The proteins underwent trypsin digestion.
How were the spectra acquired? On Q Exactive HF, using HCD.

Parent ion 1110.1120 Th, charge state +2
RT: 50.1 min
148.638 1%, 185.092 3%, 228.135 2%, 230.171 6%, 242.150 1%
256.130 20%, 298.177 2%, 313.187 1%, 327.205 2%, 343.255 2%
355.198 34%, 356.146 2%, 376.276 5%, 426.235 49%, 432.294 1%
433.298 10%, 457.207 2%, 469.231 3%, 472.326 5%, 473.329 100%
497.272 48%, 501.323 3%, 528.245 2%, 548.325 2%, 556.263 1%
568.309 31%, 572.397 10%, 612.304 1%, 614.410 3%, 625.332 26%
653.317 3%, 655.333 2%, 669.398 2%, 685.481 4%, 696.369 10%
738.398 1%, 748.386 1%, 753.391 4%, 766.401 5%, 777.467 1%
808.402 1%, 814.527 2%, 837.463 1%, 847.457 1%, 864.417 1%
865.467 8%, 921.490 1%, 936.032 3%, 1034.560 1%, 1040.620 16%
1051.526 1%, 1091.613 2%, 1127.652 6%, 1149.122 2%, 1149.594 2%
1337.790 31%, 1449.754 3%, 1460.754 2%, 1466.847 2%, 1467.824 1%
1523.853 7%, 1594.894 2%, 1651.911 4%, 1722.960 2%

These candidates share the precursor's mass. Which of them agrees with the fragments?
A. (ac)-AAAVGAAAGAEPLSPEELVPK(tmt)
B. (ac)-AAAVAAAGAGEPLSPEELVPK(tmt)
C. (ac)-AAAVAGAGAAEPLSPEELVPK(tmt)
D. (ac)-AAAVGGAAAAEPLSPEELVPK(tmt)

Candidate B. Ion types: b and y; matched: 16 for A, 22 for B, 15 for C and 14 for D.

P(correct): 0.99
Fragment assignments:
ion	m/z
b2+	185.092
a3+	228.135
tag ion	230.171
int(AAV)	242.150
b3+	256.130
int(PLS)	298.177
int(AAVA)	313.187
a4+	327.205
b4+	355.198
int(PEE)	356.146
y1+	376.276
b5+	426.235
int(PEEL)	469.231
y2+	473.329
b6+	497.272
b7+	568.309
y3+	572.397
b8+	625.332
int(PLSPEE)	653.317
y10++	669.398
y4+	685.481
b9+	696.369
b10+	753.391
y5+	814.527
b11-H2O+	864.417
y7+	1040.620
y8+	1127.652
y10+	1337.790
y12+	1523.853
y13+	1594.894
y14+	1651.911
y15+	1722.960